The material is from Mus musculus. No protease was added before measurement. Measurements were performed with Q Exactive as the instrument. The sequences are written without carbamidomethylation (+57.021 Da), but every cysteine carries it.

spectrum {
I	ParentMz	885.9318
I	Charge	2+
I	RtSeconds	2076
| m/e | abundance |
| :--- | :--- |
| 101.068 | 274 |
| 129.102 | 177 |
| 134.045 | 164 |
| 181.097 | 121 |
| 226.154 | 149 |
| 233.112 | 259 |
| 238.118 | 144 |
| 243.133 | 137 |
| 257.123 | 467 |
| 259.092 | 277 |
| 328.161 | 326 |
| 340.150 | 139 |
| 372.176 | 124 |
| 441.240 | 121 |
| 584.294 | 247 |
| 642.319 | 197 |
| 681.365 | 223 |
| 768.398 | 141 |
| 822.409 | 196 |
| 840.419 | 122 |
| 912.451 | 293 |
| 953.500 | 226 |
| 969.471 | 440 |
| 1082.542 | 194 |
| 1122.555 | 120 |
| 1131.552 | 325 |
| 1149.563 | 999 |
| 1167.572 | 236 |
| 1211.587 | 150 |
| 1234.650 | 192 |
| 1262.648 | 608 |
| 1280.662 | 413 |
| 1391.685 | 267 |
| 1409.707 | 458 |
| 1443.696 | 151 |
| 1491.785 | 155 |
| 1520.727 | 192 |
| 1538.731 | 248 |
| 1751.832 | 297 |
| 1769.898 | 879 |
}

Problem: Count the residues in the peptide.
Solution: 19 residues in total.

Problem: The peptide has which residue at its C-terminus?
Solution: D (aspartate).

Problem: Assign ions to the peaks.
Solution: y1+ = 134.05 | y2+ = 233.11 | y15+ = 1443.70 | b3+ = 257.12 | b4+ = 328.16 | b8+ = 681.37 | b9+ = 768.40 | b11+ = 912.45 | b12+ = 969.47 | b14+ = 1167.57 | b14++ = 584.29 | b15+ = 1280.66 | b16+ = 1409.71 | b17+ = 1538.73 | b14-H2O+ = 1149.56 | b15-H2O+ = 1262.65 | b16-H2O+ = 1391.69 | b17-H2O+ = 1520.73 | internal PK = 226.15 | internal IE = 243.13 | internal EE = 259.09 | internal IEE = 372.18

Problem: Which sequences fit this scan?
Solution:
  GAQAPKGASGSGPTIEEVD 99%

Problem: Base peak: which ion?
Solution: The m/z 1149.563 peak is b14-H2O+, meaning the first 14 residues (GAQAPKGASGSGPT), charge 1+ after loss of water.

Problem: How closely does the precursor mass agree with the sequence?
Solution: Against the calculated m/z of 885.9289, the error is +3.3 ppm.

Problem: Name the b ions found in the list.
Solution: b3, b4, b8, b9, b11, b12, b14, b15, b16 and b17.